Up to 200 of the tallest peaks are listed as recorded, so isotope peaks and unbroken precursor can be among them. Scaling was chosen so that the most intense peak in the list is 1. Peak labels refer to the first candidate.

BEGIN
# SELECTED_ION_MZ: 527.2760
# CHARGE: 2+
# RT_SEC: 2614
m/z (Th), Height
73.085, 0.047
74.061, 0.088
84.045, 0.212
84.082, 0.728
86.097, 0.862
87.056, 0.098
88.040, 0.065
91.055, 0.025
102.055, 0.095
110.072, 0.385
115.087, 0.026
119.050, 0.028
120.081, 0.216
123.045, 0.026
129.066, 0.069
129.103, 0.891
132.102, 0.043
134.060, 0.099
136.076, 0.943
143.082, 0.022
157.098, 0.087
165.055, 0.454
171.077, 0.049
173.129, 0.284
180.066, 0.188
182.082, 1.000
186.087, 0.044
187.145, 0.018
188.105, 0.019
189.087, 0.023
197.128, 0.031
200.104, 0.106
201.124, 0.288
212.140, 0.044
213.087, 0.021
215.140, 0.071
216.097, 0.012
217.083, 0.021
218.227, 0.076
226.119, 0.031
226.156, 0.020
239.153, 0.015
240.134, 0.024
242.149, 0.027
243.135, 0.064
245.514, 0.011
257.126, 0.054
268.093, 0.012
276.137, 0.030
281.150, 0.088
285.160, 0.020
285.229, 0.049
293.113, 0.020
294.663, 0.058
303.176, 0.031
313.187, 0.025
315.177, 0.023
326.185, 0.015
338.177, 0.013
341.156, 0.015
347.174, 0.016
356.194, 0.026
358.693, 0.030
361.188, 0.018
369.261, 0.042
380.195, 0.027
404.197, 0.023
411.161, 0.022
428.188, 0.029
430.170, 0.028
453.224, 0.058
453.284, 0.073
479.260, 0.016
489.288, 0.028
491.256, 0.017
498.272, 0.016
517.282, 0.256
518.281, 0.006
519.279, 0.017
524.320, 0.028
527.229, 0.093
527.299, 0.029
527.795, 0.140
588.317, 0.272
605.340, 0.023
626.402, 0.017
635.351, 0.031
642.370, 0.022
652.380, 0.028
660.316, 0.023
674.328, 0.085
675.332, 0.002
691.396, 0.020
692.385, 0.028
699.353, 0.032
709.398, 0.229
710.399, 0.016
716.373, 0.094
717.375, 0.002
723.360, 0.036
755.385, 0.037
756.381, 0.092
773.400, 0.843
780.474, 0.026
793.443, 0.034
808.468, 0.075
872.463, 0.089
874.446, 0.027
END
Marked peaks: 182.082 [y1], 281.150 [y2], 338.177 [y3], 276.137 [b2], 347.174 [b3], 404.197 [b4], 517.282 [b5], 588.317 [b6], 294.663 [b6²⁺], 716.373 [b7], 358.693 [b7²⁺], 773.400 [b8], 872.463 [b9], 212.140 [b2-CH4SO], 453.284 [b5-CH4SO], 524.320 [b6-CH4SO], 652.380 [b7-CH4SO], 699.353 [b7-NH3], 709.398 [b8-CH4SO], 755.385 [b8-H2O], 756.381 [b8-NH3], 808.468 [b9-CH4SO], 489.288 [a5], 129.066 [int AG], 129.103 [int GV-CO], 157.098 [int GV], 186.087 [int QG], 200.104 [int AQ], 242.149 [int AGI], 257.126 [int AQG], 313.187 [int IAQ], 356.194 [int AQGV], 84.045 [imm Q-NH3], 84.082 [imm K-NH3], 86.097 [imm L/I], 136.076 [imm Y], 518.281 [b5+i], 710.399 [b8-CH4SO+i], 717.375 [b7+i]
What it could be: {"KM(ox)AGIAQGVY": "99%"}
Chemical formula: C46H76N12O14S
Matched intensity: 65%
Bonds covered: 8 of 9
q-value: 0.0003
Observed mass: 1052.537 Da
Residues the ladder does not order: K1-M2

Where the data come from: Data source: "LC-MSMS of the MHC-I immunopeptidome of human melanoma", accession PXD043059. Taxonomy: Homo sapiens. Conditions of this sample: extract: MHC class I immunoprecipitated peptides. A protease was not used on the sample before the peptides were measured. Mass spectrometer used: orbitrap.